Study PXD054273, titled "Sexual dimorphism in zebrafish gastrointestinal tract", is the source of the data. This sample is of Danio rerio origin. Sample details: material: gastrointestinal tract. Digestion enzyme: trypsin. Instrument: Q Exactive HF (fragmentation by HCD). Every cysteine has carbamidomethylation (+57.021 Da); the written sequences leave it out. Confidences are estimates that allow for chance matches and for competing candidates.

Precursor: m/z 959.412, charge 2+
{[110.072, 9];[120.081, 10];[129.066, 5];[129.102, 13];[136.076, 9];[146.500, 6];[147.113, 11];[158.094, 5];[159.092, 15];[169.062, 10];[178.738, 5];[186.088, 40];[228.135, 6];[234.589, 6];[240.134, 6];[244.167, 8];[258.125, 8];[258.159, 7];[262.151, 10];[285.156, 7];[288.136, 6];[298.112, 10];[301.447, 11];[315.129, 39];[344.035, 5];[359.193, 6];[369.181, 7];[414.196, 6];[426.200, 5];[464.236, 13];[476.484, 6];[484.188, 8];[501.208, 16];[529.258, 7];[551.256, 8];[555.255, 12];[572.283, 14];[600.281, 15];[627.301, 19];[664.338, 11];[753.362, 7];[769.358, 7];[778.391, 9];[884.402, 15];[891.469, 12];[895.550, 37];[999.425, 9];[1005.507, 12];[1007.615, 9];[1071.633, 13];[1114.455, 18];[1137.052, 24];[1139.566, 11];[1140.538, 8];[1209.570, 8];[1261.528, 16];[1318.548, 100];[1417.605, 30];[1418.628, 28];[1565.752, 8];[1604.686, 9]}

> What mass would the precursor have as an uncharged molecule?
The m/z less the proton mass (1.00728), all multiplied by 2, is 1916.809 Da.

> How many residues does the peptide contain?
A total of 16 residues.

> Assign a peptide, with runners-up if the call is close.
GQEWVGFDDQESYETK [high]

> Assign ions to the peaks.
immonium F 120.081
y1-H2O 129.102
immonium Y 136.076
y1 147.113
a2 158.094
immonium W 159.092
b2-NH3 169.062
b2 186.088
b3 315.129
y3-H2O 359.193
b4-NH3 484.188
b4 501.208
a5 572.283
b5 600.281
y5 627.301
y7 884.402
y8 999.425
y9 1114.455
y10 1261.528
y11 1318.548
y12 1417.605

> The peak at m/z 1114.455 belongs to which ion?
The ion y9 accounts for m/z 1114.455: the last 9 residues (DDQESYETK), charge 1+.

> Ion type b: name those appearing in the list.
b2, b3, b4 and b5.